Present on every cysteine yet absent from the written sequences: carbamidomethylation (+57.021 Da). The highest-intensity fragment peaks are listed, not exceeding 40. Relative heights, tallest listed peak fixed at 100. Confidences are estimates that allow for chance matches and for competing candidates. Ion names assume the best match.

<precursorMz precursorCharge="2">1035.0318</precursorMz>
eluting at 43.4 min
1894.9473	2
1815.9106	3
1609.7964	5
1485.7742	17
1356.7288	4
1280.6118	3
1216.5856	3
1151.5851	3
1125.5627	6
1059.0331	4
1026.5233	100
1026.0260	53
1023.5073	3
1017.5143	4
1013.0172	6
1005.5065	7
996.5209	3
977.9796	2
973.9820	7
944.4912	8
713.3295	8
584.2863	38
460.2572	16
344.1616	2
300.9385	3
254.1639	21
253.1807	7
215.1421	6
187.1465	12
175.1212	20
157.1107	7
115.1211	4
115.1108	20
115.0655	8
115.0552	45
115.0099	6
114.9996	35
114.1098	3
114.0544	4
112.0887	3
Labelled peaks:
mz,ion
175.1212,y(1)
460.2572,y(4)
944.4912,y(9)
1356.7288,y(13)
1485.7742,y(14)
254.1639,b(2)
584.2863,b(5)
713.3295,b(6)
996.5209,b(9)
1125.5627,b(10)
1609.7964,b(15)
1894.9473,b(18)
157.1107,y(1)-H2O
344.1616,y(3)-NH3
1026.0260,parent-H2O²⁺
1026.5233,parent-NH3²⁺
112.0887,R-NH3 immonium
Proposed peptide: RPNTDELGLEQAGVEVGER
Match confidence: fairly high
PTMs: none | Matched intensity: 61% | Observed mass: 2068.049 Da | Order not fixed by the main ion series: R1-P2, N3-D5, L7-L9, Q11-E15, V16-E18

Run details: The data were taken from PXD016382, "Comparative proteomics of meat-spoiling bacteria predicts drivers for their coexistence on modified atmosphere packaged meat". Recorded for this sample: material: bacterial cells; medium: meat simulation medium; time: exponential growth phase. The proteins underwent trypsin digestion. Fragmentation was carried out by HCD, with Q Exactive HF-X as the instrument.